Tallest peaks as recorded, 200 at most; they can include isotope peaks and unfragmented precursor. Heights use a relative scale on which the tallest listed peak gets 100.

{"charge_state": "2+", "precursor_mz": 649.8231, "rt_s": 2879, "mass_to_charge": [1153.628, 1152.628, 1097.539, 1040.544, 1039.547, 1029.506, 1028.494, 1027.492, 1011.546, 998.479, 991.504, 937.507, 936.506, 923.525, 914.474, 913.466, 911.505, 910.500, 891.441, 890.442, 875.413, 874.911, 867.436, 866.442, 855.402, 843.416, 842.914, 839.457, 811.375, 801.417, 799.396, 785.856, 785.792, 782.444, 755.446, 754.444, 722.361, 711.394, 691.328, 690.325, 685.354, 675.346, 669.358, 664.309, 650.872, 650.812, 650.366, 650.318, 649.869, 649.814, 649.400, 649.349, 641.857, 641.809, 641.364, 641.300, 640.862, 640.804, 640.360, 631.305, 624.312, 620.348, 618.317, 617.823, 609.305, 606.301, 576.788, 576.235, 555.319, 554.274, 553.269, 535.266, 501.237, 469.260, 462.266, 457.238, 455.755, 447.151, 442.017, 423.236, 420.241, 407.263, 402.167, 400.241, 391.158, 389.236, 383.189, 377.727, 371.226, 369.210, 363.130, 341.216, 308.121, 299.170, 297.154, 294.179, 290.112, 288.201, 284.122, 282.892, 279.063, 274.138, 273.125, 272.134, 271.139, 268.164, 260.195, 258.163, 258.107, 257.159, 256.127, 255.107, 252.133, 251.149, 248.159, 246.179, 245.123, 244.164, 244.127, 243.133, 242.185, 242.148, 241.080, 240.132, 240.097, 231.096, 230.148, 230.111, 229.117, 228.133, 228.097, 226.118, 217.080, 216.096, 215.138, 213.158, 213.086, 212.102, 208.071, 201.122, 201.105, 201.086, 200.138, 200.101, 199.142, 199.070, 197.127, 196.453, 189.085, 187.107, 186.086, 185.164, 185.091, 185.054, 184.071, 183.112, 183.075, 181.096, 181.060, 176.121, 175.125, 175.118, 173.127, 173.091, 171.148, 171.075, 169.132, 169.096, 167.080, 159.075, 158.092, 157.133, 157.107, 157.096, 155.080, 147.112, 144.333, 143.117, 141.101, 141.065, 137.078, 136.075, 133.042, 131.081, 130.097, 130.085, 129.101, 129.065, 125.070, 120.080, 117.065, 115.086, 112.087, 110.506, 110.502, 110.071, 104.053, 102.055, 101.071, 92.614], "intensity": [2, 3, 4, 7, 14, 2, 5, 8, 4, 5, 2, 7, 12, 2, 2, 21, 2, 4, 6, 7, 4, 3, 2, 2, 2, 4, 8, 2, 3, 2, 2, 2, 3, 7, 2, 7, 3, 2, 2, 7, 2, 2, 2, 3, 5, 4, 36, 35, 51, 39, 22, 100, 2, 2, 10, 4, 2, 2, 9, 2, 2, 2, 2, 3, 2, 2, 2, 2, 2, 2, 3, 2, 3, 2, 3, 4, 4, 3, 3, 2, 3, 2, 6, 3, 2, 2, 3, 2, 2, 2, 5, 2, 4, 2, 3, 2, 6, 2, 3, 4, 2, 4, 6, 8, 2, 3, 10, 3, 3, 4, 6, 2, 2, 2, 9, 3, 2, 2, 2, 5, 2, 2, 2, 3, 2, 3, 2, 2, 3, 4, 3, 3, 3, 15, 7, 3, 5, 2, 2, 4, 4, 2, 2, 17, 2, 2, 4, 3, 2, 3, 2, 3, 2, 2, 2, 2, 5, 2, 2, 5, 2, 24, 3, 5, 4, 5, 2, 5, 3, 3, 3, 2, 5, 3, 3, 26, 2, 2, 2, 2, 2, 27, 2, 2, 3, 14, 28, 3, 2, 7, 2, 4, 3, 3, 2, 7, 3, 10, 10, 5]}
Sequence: SGAM(ox)PGAAPGPLEK
Confidence: 0.98
Theoretical neutral mass: 1297.6336 Da | Share of listed intensity explained: 14% | Bond coverage: 9 of 13 | Source protein: WW domain binding protein 11 (A0A671UIF2) | Taxon: Sparus aurata | Measured neutral mass: 1297.632 Da | Order taken from the database: G2-A3, P9-P11, L12-E13
Peak assignments:
  102.055 immonium E
  104.053 immonium M
  117.065 a2
  129.101 y1-H2O
  130.085 y1-NH3
  147.112 y1
  216.096 b3
  363.130 b4
  371.226 y3-H2O
  389.236 y3
  469.260 y4-NH3
  606.301 y13 2+
  617.823 prec-CH4SO 2+
  640.360 y6
  641.300 prec-NH3 2+
  711.394 y7
  782.444 y8
  839.457 y9
  936.506 y10
  937.507 y10 isotope

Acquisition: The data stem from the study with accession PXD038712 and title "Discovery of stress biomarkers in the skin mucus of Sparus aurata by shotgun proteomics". Sample organism: Sparus aurata. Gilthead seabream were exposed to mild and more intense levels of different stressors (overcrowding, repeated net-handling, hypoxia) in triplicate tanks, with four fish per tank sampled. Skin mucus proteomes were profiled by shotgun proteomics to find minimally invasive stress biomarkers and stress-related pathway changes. Experimental condition: material: skin mucus; treatment: repeated net-handling. For digestion, trypsin was used. The mass spectrometer was Q Exactive.